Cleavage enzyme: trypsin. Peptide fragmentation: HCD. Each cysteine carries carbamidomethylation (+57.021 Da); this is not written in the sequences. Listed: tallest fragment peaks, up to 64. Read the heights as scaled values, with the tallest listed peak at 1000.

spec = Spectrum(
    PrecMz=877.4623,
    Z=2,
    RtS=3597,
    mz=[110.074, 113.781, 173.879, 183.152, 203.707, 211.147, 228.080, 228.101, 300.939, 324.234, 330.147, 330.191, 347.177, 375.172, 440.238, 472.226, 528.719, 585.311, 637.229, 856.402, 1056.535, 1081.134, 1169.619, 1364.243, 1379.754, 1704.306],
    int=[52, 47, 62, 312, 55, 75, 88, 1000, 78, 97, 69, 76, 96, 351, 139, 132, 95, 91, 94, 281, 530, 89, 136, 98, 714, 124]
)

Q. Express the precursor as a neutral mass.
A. The expression (m/z − 1.00728) × 2 evaluates to 1752.910 Da.

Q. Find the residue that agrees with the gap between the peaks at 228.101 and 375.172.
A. Taking the difference yields 147.071, in agreement with phenylalanine (F), residue mass 147.068.

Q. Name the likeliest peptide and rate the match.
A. (+42.01)-GQFPILSITWEHAGR
Posterior probability: 99%

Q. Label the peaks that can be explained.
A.
440.238	y4
856.402	y7
1056.535	y9
1169.619	y10
1379.754	y12
228.101	b2
375.172	b3
472.226	b4
585.311	b5
347.177	a3
183.152	internal PI-28
211.147	internal PI
324.234	internal PIL
110.074	Imm-H

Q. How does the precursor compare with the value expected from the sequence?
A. m/z (calc) = 877.4547; error = +8.7 ppm.

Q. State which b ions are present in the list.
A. b2, b3, b4 and b5.